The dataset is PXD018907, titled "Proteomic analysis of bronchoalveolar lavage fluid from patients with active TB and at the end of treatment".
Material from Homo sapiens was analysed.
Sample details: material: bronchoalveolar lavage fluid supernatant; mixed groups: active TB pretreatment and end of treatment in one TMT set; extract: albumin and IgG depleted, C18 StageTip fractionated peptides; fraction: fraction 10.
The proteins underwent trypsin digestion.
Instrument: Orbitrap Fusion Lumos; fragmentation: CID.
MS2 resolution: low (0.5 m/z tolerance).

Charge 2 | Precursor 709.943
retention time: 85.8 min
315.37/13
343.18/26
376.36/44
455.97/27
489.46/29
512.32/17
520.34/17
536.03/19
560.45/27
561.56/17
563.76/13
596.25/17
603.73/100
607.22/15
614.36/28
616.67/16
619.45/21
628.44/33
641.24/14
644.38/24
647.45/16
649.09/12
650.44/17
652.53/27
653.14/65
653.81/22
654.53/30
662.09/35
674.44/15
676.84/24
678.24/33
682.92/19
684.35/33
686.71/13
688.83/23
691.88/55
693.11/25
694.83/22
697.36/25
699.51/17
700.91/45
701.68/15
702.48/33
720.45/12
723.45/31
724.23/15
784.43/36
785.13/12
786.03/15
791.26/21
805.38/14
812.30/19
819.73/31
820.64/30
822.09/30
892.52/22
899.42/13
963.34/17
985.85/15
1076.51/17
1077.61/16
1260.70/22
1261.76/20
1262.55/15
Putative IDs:
  (tmt)-ILASWVSGK(tmt): almost certain
Elemental formula: C61[13C]8H113N13[15N]2O16; Matched intensity: 19%; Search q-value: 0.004; Protein: E3 ubiquitin-protein ligase TRIM65 (TRIM65, Q6PJ69); Location: 175-183; Species: Homo sapiens; Neutral mass: 1417.871 Da; Stretches of unproven order: S7-G8
Assignments: a1 (315.37), b1 (343.18), y1 (376.36), y3 (520.34), b4-H2O (596.25), b4 (614.36), y4 (619.45), prec-H2O 2+ (700.91), y5 (805.38), y6 (892.52), b6 (899.42), y7 (963.34), y8 (1076.51)